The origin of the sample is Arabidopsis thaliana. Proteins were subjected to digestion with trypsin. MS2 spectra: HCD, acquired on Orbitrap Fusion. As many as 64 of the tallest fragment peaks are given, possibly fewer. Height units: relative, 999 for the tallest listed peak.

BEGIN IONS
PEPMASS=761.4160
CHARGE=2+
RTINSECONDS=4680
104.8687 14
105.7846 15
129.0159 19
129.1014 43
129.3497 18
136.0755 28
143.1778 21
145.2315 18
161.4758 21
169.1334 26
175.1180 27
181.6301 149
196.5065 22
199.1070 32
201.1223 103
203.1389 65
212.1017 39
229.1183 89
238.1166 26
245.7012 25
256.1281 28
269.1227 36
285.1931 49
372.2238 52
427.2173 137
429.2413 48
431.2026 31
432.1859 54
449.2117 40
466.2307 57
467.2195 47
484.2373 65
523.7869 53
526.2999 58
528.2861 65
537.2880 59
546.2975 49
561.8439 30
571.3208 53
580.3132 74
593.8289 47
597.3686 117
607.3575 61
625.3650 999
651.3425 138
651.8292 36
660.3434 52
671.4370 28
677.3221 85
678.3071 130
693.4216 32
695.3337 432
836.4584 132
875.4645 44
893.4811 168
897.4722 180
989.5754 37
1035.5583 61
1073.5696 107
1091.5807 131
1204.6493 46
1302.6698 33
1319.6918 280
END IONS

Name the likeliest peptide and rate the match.
KGVSGPVPNGPTLDIA
Estimated probability: 0.99

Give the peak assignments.
199.11 is int PT, 201.12 is int LD-CO, 203.14 is y2, 212.10 is int PN, 229.12 is int LD, 238.12 is int GPT-H2O, 256.13 is int GPT, 269.12 is int PNG, 285.19 is b3, 372.22 is b4, 427.22 is int PTLD, 429.24 is b5, 526.30 is b6, 537.29 is b12-H2O++, 546.30 is b12++, 593.83 is b13-H2O++, 597.37 is a7, 607.36 is b7-H2O, 625.37 is b7, 651.34 is b14-H2O++, 651.83 is b14-NH3++, 660.34 is b14++, 836.46 is b9, 875.46 is b10-H2O, 893.48 is b10, 897.47 is y9, 1073.57 is b12-H2O, 1091.58 is b12, 1204.65 is b13, 1302.67 is b14-NH3, 1319.69 is b14

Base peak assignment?
What appears at m/z 625.3650 is b7, namely the first 7 residues (KGVSGPV), charge 1+.

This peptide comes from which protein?
At4g22010 (SKS4, O65449), residues 297 to 312; number of other genes with the same peptide: 1.